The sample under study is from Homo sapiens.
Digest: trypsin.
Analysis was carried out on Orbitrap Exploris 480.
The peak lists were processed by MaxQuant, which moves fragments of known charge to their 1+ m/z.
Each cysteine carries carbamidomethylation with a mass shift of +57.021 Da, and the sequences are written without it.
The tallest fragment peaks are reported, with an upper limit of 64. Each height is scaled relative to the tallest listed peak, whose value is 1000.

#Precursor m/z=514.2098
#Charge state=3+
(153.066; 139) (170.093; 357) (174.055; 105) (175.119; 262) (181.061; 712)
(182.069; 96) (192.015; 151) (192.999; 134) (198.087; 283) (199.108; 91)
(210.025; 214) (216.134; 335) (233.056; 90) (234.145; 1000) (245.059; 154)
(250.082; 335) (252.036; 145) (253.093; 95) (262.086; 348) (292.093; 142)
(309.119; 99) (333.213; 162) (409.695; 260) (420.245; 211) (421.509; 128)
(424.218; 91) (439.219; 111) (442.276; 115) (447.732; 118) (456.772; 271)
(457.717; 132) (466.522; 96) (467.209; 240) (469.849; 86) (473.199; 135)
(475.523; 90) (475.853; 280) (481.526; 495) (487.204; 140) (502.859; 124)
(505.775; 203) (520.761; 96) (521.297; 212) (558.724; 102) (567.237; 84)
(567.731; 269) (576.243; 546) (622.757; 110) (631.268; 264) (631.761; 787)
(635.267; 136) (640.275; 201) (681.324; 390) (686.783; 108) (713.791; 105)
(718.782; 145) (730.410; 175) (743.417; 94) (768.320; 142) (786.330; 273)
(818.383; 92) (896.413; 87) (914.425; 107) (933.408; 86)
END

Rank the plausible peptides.
NM(ox)QW(diox)DHCTSVSK
Match confidence: 0.90

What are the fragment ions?
y2 = 234.145 | y3 = 333.213 | y4 = 420.245 | y5 = 521.297 | y6 = 681.324 | y7 = 818.383 | y7++ = 409.695 | y8 = 933.408 | y8++ = 467.209 | y9++ = 576.243 | y10++ = 640.275 | y11++ = 713.791 | b2 = 262.086 | y2-H2O = 216.134 | y9-H2O++ = 567.237 | y9-NH3++ = 567.731 | y10-H2O++ = 631.268 | y10-NH3++ = 631.761 | b2-CH4SO = 198.087 | b2-NH3 = 245.059 | internal DH = 253.093

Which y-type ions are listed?
y2, y3, y4, y5, y6, y7, y8, y9, y10 and y11.

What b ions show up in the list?
b2.